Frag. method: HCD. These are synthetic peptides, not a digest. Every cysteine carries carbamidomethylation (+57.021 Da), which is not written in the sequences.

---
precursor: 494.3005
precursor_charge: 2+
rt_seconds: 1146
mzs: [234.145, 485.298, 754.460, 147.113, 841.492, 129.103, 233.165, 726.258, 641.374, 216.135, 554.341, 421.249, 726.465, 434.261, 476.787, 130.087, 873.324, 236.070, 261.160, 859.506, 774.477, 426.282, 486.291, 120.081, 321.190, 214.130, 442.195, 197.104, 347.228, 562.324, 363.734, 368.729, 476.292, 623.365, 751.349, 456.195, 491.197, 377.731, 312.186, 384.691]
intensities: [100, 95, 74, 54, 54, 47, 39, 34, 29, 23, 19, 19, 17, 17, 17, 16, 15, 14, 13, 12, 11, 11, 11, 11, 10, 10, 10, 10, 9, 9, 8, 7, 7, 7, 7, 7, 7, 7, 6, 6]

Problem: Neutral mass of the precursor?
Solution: The neutral mass is 986.586 Da, from (m/z − 1.00728) × 2.

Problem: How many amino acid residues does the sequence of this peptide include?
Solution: A total of 9 residues.

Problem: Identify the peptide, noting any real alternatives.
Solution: GRLVQSLSK
Conf.: 99%

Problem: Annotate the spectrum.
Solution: 147.113 = y1; 234.145 = y2; 347.228 = y3; 434.261 = y4; 562.324 = y5; 774.477 = y7; 214.130 = b2; 426.282 = b4; 554.341 = b5; 641.374 = b6; 321.190 = b6(2+); 754.460 = b7; 377.731 = b7(2+); 841.492 = b8; 421.249 = b8(2+); 129.103 = y1-H2O; 130.087 = y1-NH3; 216.135 = y2-H2O; 197.104 = b2-NH3; 623.365 = b6-H2O; 312.186 = b6-H2O(2+); 368.729 = b7-H2O(2+); 726.465 = a7; 485.298 = prec-H2O(2+)

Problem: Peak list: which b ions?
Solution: b2, b4, b5, b6, b7 and b8.